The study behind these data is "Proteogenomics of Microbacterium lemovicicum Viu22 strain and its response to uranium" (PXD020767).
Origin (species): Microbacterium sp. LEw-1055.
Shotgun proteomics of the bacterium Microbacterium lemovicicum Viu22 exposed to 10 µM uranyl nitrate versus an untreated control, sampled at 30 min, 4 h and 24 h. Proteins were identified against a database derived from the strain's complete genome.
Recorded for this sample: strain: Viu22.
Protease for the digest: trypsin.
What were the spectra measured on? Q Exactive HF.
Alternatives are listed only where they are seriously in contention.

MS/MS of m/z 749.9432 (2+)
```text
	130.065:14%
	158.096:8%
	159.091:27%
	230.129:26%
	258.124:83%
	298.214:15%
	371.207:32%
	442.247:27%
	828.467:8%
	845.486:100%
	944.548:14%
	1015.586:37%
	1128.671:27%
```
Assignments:
845.49 y7
944.55 y8
1015.59 y9
1128.67 y10
258.12 b2
371.21 b3
828.47 y7-NH3
230.13 a2
298.21 internal AIL
159.09 imm. W
Assignment: WAILAVPPVLYTR, probability 0.90
Monoisotopic mass: 1497.8708 Da | Precursor mass error: +0.7 ppm | Cleavages seen: 5 of 12 | Measured neutral mass: 1497.872 Da | Order taken from the database: W1-A2, P7-R13